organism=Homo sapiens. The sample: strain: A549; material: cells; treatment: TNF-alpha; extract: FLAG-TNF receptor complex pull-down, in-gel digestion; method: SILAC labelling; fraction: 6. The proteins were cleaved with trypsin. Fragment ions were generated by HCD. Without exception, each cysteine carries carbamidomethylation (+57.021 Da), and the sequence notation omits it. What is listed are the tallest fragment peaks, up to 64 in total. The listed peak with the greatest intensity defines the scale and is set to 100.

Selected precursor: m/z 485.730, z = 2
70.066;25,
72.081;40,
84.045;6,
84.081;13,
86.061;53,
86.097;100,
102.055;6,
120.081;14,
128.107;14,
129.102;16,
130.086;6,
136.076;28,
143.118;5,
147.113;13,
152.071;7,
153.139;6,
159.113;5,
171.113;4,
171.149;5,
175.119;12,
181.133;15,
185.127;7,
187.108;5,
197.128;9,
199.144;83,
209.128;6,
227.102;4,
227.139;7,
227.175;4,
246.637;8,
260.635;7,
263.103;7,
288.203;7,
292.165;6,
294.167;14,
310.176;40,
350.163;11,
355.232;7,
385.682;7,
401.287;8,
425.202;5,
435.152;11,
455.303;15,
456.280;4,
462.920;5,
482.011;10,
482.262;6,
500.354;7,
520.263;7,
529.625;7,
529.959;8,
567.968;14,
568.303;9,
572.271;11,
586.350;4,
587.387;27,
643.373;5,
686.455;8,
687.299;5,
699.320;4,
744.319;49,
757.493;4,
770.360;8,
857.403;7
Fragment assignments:
- 84.081: imm. K-NH3
- 86.061: a1
- 86.097: imm. L/I
- 120.081: imm. F
- 129.102: y1-H2O
- 130.086: y1-NH3
- 136.076: imm. Y
- 143.118: int. LG-CO
- 147.113: y1
- 171.113: int. LG
- 199.144: a2
- 209.128: b2-H2O
- 227.139: b2
- 263.103: int. DF
- 292.165: y2-H2O
- 310.176: y2
- 425.202: y3
- 435.152: int. GDFD
- 572.271: y4
- 687.299: y5
- 744.319: y6
- 857.403: y7
First choice: (+42.01)-ALGDFDYK (high, 99%)
Cleavages seen: 7 of 7
Source protein: Protein phosphatase 1A (PPM1A, P35813)
Residues: 196-203
Species: Homo sapiens
Order taken from the database: none